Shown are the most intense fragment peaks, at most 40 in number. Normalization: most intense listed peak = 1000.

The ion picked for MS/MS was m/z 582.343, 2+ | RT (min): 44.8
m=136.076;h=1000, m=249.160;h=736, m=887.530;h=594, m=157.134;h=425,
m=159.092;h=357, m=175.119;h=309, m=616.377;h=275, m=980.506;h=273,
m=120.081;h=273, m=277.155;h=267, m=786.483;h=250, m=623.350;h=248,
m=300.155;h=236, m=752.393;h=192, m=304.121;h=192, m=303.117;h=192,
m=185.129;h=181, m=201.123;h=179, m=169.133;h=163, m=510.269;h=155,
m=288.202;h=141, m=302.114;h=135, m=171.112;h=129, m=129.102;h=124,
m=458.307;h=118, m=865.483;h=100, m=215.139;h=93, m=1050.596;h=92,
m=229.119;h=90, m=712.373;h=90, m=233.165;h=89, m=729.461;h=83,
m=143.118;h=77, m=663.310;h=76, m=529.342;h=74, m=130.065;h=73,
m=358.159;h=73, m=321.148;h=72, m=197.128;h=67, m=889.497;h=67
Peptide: IYTGLSAGLLR [high, 99%]
PTMs: none | Molecular formula: C53H90N14O15 | Calculated monoisotopic mass: 1162.6710 Da | Share of listed intensity explained: 52% | Cleavages seen: 9 of 10 | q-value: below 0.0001 | Protein match: Mitochondrial 2-oxoglutarate/malate carrier protein (Slc25a11, Q9CR62) | Species: Mus musculus | Peptide ends: one end was not made by the enzyme | Stretches of unproven order: G8-L9
Peak assignments:
* 136.076 = immonium Y
* 249.160 = a2
* 887.530 = y9
* 175.119 = y1
* 616.377 = y6
* 277.155 = b2
* 786.483 = y8
* 201.123 = int. LS
* 288.202 = y2
* 171.112 = int. GL
* 458.307 = y4
* 1050.596 = y10
* 729.461 = y7
* 143.118 = int. GL-CO
* 529.342 = y5

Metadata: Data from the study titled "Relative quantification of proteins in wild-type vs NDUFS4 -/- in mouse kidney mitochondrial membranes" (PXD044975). The sample comes from Mus musculus. Recorded for this sample: material: kidney mitochondrial membranes; genotype: Ndufs4 knockout (-/-); health: Leigh syndrome model; time: age 4-5 weeks. The digestion used trypsin. Fragment spectra were generated by HCD and measured on Q Exactive HF.